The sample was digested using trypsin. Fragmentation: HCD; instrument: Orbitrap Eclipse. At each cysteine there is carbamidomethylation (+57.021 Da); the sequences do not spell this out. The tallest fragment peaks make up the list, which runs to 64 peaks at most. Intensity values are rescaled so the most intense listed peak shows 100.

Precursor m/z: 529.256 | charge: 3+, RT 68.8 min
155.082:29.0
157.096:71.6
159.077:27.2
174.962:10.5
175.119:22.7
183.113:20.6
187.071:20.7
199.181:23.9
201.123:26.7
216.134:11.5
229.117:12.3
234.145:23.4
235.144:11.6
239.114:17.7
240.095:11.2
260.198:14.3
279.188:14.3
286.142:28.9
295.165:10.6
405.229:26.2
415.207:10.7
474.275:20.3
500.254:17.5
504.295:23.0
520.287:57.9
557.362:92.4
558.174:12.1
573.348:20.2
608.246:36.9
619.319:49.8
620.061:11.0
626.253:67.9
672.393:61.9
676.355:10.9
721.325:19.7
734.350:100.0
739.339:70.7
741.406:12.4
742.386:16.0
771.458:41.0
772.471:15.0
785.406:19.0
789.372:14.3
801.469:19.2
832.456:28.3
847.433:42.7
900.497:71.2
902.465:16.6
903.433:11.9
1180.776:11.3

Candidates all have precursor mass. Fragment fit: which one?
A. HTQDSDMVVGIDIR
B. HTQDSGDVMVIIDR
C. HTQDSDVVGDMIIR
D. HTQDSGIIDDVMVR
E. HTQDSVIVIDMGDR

It is D, HTQDSGIIDDVMVR. Matched b and y ions stand at 4 for A, 3 for B, 2 for C, 9 for D and 2 for E.

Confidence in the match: 0.99
Ions assigned: 175.119: y1, 405.229: y3, 504.295: y4, 619.319: y5, 734.350: y6, 847.433: y7, 239.114: b2, 626.253: b6, 739.339: b7, 608.246: b6-H2O, 721.325: b7-H2O
Likely interfering peptide: GVEVDPSLIK (2+), giving 157.096: b2, 260.198: y2, 286.142: b3, 557.362: y5, 672.393: y6, 771.458: y7